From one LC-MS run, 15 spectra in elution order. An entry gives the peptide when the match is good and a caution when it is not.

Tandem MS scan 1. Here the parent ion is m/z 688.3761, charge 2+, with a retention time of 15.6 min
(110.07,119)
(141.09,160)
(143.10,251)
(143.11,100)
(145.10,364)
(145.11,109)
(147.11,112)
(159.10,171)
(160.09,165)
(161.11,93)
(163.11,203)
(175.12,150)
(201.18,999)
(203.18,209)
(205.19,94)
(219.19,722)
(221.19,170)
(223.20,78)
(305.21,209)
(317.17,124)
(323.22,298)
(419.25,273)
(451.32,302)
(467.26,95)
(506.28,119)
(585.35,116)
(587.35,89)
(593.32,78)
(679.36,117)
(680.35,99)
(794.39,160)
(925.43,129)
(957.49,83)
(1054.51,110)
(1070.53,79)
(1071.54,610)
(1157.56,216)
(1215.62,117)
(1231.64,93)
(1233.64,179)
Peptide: (+304.21)-NSSSNMK(+304.21) (prob. 80%)
Peak assignments: y1+ +K(+304.21) (451.32), y6+ (957.49), b1+ +(+304.21)-N (419.25), b2+ +S (506.28), b3+ +S (593.32), b4+ +S (680.35), b5+ +N (794.39), b6+ +M (925.43), whole tag (305.21)

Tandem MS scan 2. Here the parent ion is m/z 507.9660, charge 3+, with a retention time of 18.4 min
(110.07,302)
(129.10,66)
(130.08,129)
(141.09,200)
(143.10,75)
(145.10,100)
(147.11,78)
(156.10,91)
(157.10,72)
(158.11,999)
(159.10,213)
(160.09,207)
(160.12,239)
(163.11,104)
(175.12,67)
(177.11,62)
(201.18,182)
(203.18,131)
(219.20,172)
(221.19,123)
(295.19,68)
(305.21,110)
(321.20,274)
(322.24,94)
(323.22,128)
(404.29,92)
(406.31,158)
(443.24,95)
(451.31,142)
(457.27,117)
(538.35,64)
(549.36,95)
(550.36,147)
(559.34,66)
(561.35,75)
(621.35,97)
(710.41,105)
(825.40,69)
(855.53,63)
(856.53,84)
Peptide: (+304.21)-VTHQDVSK(+304.21) (prob. 60%)
Peak assignments: y1+ +K(+304.21) (451.31), y2+ +S (538.35), b1+ +(+304.21)-V (404.29), b5++ (443.24), immonium H (110.07)

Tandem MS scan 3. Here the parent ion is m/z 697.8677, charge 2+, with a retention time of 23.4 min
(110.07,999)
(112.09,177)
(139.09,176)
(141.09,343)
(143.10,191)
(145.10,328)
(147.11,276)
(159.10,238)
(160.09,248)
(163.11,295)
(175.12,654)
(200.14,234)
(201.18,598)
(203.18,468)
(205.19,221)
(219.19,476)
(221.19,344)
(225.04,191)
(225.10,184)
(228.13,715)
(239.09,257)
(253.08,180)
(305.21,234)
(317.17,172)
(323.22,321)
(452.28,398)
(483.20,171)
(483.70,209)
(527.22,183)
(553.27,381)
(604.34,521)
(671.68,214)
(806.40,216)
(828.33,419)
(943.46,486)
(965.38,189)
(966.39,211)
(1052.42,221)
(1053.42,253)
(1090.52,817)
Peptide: (+304.21)-FHSDSSVVGR (prob. 75%)
Peak assignments: y1+ +R (175.12), y6+ (604.34), y8+ +SD (806.40), y9+ +H (943.46), b1+ +(+304.21)-F (452.28), immonium H (110.07), immonium R-NH3 (112.09)

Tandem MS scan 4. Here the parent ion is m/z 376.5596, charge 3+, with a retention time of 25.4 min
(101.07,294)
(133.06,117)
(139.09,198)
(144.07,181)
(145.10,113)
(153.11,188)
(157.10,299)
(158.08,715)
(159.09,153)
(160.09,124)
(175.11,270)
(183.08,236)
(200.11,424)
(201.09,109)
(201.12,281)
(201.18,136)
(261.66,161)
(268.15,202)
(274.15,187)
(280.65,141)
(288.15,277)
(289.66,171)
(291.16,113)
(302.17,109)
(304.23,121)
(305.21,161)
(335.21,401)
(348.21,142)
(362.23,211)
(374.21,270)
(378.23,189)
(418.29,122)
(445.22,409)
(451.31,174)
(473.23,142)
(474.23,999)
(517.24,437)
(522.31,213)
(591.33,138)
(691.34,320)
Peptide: no peptide assigned

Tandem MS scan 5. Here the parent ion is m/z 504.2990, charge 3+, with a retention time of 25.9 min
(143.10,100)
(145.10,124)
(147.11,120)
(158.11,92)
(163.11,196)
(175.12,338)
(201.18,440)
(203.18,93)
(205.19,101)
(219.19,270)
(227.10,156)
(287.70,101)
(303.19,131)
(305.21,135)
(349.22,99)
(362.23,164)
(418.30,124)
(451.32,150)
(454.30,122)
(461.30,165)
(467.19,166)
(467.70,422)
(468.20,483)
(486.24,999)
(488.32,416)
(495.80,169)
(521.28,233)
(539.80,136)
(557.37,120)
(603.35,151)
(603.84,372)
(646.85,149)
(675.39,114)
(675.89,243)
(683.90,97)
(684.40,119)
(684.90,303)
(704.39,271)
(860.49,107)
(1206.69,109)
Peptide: (+304.21)-LRPEEMK(+304.21) (prob. 30%)
Peak assignments: y1+ +K(+304.21) (451.32), b1+ +(+304.21)-L (418.30), b2++ +R (287.70), b2-NH3+ (557.37)

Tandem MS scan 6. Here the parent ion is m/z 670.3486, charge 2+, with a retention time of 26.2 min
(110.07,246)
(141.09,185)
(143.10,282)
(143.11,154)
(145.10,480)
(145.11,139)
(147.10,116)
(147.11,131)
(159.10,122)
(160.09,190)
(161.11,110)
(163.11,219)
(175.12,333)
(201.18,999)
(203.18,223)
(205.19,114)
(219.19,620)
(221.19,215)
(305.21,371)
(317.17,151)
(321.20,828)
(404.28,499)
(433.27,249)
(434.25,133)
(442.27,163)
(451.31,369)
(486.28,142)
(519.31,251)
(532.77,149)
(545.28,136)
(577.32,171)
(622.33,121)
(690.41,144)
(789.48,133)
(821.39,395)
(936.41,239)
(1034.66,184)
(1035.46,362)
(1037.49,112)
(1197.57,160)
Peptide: (+304.21)-VDFEQNQR (prob. 55%)
Peak assignments: y1+ +R (175.12), y4+ +QNQ (545.28), y6+ +FE (821.39), y7+ +D (936.41), b1+ +(+304.21)-V (404.28), b2+ +D (519.31)

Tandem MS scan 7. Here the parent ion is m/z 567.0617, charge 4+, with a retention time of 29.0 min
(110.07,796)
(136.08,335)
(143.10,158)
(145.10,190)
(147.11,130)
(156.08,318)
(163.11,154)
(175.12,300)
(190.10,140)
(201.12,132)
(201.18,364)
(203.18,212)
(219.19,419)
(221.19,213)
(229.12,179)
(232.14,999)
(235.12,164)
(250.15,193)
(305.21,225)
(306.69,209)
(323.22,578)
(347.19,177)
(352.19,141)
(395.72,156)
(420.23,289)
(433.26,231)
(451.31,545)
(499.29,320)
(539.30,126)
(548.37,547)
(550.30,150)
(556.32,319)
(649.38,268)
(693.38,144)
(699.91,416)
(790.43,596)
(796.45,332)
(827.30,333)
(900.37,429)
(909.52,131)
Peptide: no confident match

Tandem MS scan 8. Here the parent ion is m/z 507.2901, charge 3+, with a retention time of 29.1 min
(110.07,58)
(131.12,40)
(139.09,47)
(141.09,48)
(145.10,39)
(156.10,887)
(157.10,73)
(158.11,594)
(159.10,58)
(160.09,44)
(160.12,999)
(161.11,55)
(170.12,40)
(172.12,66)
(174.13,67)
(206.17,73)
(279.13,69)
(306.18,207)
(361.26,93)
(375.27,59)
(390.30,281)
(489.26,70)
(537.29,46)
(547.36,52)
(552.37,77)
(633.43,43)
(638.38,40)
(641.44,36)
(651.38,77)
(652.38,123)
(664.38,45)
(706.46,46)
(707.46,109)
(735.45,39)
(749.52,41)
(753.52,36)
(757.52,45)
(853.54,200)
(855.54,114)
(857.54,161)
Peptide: not identified

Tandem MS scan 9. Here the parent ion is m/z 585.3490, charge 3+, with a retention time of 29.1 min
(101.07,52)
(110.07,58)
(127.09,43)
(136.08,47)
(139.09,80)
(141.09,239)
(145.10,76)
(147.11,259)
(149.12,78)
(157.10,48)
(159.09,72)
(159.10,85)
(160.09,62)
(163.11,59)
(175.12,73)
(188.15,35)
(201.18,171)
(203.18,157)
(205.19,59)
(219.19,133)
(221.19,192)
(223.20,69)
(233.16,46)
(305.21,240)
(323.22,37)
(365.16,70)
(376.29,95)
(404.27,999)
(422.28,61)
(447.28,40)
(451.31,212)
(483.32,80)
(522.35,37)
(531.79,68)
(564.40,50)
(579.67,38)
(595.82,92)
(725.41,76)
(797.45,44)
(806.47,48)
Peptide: (+304.21)-TREELEQIK(+304.21) (prob. 35%)
Peak assignments: y1+ +K(+304.21) (451.31), y2+ +I (564.40), b6++ (531.79), b7++ +Q (595.82), p-NH3+++ (579.67), immonium Q (101.07)

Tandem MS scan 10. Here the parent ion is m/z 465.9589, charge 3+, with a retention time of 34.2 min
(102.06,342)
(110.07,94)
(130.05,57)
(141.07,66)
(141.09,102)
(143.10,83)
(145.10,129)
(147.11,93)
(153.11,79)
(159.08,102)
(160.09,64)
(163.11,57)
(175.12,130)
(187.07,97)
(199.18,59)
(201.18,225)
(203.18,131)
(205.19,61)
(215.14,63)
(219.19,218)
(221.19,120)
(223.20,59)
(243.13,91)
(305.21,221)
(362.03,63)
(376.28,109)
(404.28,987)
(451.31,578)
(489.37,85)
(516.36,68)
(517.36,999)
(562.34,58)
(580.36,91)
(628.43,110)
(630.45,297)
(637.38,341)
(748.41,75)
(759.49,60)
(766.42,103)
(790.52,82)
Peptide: (+304.21)-VLLEGEK(+304.21) (prob. 95%)
Peak assignments: y1+ +K(+304.21) (451.31), y2+ +E (580.36), y3+ +G (637.38), y4+ +E (766.42), b1+ +(+304.21)-V (404.28), b2+ +L (517.36), b3+ +L (630.45), b4+ +E (759.49), y2-H2O+ (562.34), y4-H2O+ (748.41), a1+ (376.28), a2+ (489.37), int(EG-CO) (159.08), int(EG) (187.07), int(LE-CO) (215.14), int(LE) (243.13), immonium E (102.06), whole tag (305.21)

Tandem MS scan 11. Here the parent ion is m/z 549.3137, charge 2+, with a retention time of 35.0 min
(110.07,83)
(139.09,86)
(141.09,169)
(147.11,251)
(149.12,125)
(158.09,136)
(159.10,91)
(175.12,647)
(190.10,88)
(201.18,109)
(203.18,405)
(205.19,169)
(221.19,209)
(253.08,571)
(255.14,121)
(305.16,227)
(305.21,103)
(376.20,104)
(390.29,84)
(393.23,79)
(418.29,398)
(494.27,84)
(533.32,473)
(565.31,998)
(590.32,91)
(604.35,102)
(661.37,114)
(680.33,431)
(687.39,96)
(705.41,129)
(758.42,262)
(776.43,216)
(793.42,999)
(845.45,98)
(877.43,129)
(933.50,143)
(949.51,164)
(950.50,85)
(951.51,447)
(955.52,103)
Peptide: (+304.21)-LDATAFR (prob. 90%)
Peak assignments: y1+ +R (175.12), y3+ +AF (393.23), y4+ +T (494.27), y5+ +A (565.31), y6+ +D (680.33), b1+ +(+304.21)-L (418.29), b2+ +D (533.32), b3+ +A (604.35), b4+ +T (705.41), b5+ +A (776.43), y1-NH3+ (158.09), y2-NH3+ (305.16), y3-NH3+ (376.20), b4-H2O+ (687.39)

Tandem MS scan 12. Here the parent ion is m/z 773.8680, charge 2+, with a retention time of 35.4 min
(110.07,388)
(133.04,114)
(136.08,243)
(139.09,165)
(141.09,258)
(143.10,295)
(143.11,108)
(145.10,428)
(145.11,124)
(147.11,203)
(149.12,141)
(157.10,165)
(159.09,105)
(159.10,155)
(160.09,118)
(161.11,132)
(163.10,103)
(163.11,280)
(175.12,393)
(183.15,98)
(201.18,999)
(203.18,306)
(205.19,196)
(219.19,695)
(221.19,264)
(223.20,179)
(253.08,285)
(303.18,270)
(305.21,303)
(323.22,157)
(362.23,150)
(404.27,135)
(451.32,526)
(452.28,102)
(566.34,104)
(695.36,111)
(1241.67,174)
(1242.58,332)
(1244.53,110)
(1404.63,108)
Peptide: (+304.21)-GQEMSFMEQR (prob. 40%)
Peak assignments: y1+ +R (175.12), y2+ +Q (303.18), b1+ +(+304.21)-G (362.23), b8+ (1244.53)

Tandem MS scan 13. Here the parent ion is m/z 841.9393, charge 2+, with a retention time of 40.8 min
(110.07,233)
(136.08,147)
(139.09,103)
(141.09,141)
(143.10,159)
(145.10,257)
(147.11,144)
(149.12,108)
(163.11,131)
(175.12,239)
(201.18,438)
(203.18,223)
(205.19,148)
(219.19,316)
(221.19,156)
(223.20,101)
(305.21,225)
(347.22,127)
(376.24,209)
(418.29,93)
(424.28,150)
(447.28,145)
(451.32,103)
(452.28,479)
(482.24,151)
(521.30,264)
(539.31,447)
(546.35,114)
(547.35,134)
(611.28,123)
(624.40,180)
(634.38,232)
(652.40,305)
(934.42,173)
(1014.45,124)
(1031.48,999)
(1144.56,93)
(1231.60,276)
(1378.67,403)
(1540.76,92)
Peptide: (+304.21)-FSLPPPEESYGR (prob. 98%)
Peak assignments: y1+ +R (175.12), y4+ +SYG (482.24), y5+ +E (611.28), y8+ +PPE (934.42), y9+ +P (1031.48), y10+ +L (1144.56), y11+ +S (1231.60), b1+ +(+304.21)-F (452.28), b2+ +S (539.31), b3+ +L (652.40), y9-NH3+ (1014.45), b2-H2O+ (521.30), b3-H2O+ (634.38), a1+ (424.28), a3+ (624.40), immonium Y (136.08)

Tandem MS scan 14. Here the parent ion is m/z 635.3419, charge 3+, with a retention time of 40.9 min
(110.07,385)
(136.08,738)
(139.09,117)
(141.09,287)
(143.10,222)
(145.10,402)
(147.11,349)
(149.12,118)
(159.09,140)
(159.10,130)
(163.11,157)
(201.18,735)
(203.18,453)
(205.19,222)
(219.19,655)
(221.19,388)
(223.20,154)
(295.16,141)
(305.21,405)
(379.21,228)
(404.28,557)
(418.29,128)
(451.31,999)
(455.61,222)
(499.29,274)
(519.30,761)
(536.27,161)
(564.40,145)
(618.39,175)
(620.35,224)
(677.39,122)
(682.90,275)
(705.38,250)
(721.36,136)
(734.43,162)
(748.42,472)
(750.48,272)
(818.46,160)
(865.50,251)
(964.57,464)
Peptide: no reliable match

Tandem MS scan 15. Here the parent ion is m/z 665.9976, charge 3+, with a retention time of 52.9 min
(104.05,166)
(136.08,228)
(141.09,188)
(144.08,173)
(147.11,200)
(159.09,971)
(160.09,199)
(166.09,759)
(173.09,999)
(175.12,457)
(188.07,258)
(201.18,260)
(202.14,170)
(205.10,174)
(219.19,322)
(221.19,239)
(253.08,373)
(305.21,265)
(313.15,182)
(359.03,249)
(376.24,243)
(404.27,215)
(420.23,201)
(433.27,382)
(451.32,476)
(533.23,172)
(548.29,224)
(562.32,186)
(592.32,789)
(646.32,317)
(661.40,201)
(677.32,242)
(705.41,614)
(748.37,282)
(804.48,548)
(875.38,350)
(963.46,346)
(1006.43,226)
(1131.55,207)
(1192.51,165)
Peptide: (+304.21)-DTAIVWMNDIENDR (prob. 99%)
Peak assignments: y1+ +R (175.12), y4+ +END (533.23), y5+ +I (646.32), y7+ +ND (875.38), y8+ +M (1006.43), y9+ +W (1192.51), b1+ +(+304.21)-D (420.23), b3+ +TA (592.32), b4+ +I (705.41), b5+ +V (804.48), immonium M (104.05), immonium W (159.09)

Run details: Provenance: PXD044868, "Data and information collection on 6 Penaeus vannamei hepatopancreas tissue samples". The specimen is from Penaeus vannamei. Hepatopancreas protein extraction, iTRAQ labelling of pooled subgroups (3 per group), LC-MS/MS on a Q Exactive HF. Experimental condition: material: hepatopancreas; treatment: white spot syndrome virus infection; time: 12 h post infection. The proteins were cleaved with trypsin. MS instrument: Q Exactive HF.